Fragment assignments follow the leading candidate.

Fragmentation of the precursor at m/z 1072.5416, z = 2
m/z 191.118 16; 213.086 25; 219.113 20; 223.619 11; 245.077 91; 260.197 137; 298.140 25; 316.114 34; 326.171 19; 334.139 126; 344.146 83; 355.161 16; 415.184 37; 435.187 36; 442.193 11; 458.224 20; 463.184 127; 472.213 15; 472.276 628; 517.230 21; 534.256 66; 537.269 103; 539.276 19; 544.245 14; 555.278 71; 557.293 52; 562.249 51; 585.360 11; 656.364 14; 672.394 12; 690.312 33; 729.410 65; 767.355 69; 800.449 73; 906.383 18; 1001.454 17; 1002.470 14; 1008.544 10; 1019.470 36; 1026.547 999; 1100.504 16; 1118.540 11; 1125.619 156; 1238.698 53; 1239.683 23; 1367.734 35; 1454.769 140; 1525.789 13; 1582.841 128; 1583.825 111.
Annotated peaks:
260.197 y2 +IK
472.276 y4 +PD
585.360 y5 +I
672.394 y6 +S
729.410 y7 +G
800.449 y8 +A
1026.547 y10 +PE
1125.619 y11 +V
1238.698 y12 +L
1367.734 y13 +E
1454.769 y14 +S
1525.789 y15 +A
1582.841 y16 +G
219.113 b2 +FA
334.139 b3 +D
463.184 b4 +E
562.249 b5 +V
690.312 b7 +GA
906.383 b9 +SE
1019.470 b10 +L
1118.540 b11 +V
1008.544 y10-H2O
544.245 b5-H2O
1001.454 b10-H2O
191.118 a2
435.187 a4
534.256 a5
213.086 internal PD
245.077 internal DE
298.140 internal PEA
316.114 internal ADE
326.171 internal VPE
344.146 internal DEV
355.161 internal PEAG
415.184 internal ADEV
442.193 internal PEAGS
555.278 internal PEAGSI
Proposed sequence: FADEVGASELVPEAGSIPDIK (confidence 99%)
PTMs: none; Formula: C95H150N22O34; Monoisotopic mass: 2143.0685 Da; Error: +0.1 ppm; Cleavages seen: 16 of 20; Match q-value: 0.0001; Protein: Uncharacterized protein (NVIE_013660, A0A060HJZ5); Location: 76-96; Taxon: Nitrososphaera viennensis; Measured neutral mass: 2143.069 Da; Order not fixed by the main ion series: F1-A2, P12-E13, P18-D19, I20-K21

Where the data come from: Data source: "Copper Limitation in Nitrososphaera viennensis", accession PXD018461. The sample was prepared from Nitrososphaera viennensis EN76. Digested with trypsin. Tandem mass spectra were obtained on Q Exactive Plus. Fragment peaks have been charge-reduced to 1+ wherever their charge could be determined.